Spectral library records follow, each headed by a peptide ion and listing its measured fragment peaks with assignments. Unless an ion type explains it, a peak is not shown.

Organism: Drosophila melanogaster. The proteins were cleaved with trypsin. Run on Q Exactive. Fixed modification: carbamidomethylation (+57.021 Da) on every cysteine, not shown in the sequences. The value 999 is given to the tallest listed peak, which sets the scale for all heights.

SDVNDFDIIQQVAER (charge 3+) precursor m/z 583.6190
101.07 , 122 (immonium Q)
120.08 , 112 (immonium F)
158.09 , 35 (y1-NH3)
175.07 , 49 (a2)
175.12 , 264 (y1)
201.12 , 26 (int(DI-CO))
203.07 , 105 (b2)
214.12 , 20 (int(VN))
229.12 , 33 (int(DI))
230.08 , 85 (int(ND))
235.11 , 25 (int(DF-CO))
242.15 , 57 (int(IQ))
257.12 , 46 (int(QQ))
263.10 , 48 (int(DF))
287.13 , 26 (y2-NH3)
302.13 , 82 (b3)
304.16 , 90 (y2)
329.15 , 88 (int(DVN))
358.17 , 22 (y3-NH3)
375.20 , 449 (y3)
377.15 , 39 (int(NDF))
378.13 , 76 (int(DFD))
416.18 , 42 (b4)
474.27 , 468 (y4)
492.17 , 163 (int(NDFD))
513.20 , 26 (b5-H2O)
514.18 , 42 (b5-NH3)
531.20 , 70 (b5)
585.30 , 125 (y5-NH3)
602.33 , 637 (y5)
661.24 , 27 (b6-NH3)
712.37 , 353 (y6-H2O)
713.36 , 335 (y6-NH3)
730.38 , 999 (y6)
775.28 , 23 (b7-H2O)
776.27 , 47 (b7-NH3)
793.30 , 235 (b7)
826.44 , 20 (y7-NH3)
843.47 , 182 (y7)
888.37 , 47 (b8-H2O)
889.36 , 45 (b8-NH3)
906.38 , 130 (b8)
956.55 , 29 (y8)
1071.59 , 26 (y9)
Posterior probability: 0.99

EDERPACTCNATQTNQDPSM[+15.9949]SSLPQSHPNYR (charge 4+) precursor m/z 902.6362
133.04 , 46 (immonium C(cam))
175.12 , 40 (y1)
262.09 , 37 (int(CT))
275.08 , 22 (int(CN))
286.15 , 26 (int(ER))
512.21 , 38 (b4-H2O)
530.22 , 117 (b4)
539.59 , 55 (y14+++)
549.28 , 334 (y4)
617.24 , 52 (b10++)
643.31 , 32 (y11++)
644.24 , 52 (b11-NH3++)
680.30 , 32 (b6-H2O)
686.34 , 56 (y5)
694.77 , 43 (b12-NH3++)
698.31 , 37 (b6)
703.28 , 49 (b12++)
758.80 , 28 (b13-NH3++)
817.84 , 38 (b14++)
987.43 , 105 (y17++)
998.48 , 778 (y8)
1037.96 , 266 (y18++)
1101.99 , 50 (y19++)
1111.56 , 39 (y9)
1304.50 , 417 (b11)
1387.53 , 128 (b12-H2O)
1552.74 , 243 (y14-CH4SO)
1616.76 , 999 (y14)
1731.76 , 129 (y15)
Posterior probability: 0.99

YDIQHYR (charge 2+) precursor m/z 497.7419
101.07 , 25 (immonium Q)
110.07 , 104 (immonium H)
136.08 , 999 (immonium Y)
175.12 , 216 (y1)
251.10 , 233 (a2)
279.10 , 369 (b2)
338.18 , 201 (y2)
358.69 , 94 (y5++)
364.19 , 25 (a3)
416.21 , 87 (y6++)
475.24 , 556 (y3)
585.29 , 49 (y4-H2O)
586.28 , 157 (y4-NH3)
603.30 , 608 (y4)
716.38 , 232 (y5)
814.38 , 48 (y6-NH3)
831.41 , 165 (y6)
Posterior probability: 0.99